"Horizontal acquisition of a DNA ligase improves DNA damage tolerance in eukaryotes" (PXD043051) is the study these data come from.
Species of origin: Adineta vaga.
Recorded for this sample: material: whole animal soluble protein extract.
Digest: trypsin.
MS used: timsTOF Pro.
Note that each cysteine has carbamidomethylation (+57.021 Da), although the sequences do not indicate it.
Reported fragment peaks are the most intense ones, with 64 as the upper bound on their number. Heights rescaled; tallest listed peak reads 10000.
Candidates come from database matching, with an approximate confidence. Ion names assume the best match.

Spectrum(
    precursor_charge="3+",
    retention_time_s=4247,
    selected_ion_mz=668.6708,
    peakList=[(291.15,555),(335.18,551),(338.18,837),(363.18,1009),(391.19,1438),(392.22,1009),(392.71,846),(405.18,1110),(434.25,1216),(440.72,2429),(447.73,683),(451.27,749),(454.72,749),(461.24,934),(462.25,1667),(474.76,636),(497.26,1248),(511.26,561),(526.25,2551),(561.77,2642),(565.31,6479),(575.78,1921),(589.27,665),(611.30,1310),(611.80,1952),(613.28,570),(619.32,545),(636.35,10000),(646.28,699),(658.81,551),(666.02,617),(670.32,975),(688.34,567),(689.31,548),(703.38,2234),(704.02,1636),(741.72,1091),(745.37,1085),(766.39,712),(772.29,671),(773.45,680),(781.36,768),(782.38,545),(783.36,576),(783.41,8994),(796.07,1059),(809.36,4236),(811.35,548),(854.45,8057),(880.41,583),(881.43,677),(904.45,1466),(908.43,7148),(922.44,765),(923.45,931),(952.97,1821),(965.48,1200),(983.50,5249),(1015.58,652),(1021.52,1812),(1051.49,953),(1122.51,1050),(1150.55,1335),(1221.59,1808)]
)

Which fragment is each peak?
  338.18 y2
  363.18 internal-PAGH
  392.22 y6²⁺
  434.25 a5
  451.27 y3
  454.72 b9²⁺
  462.25 b5
  511.26 b10²⁺
  565.31 y4
  575.78 b11²⁺
  589.27 internal-PAGHPE
  611.30 b12²⁺
  611.80 b12²⁺ iso1
  619.32 y5-NH3
  636.35 y5
  670.32 b7-H2O
  688.34 b7
  689.31 internal-PEGYIE
  745.37 b8
  766.39 y6-NH3
  783.41 y6
  854.45 y7
  904.45 y16²⁺
  908.43 b9
  952.97 y17²⁺
  965.48 y8-H2O
  983.50 y8
  1021.52 b10
  1150.55 b11
  1221.59 b12

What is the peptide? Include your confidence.
VPAGHPEGYIEAFANIYR
Confidence: 99%
Not ruled out: -

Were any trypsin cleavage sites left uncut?
Missed cleavages: none.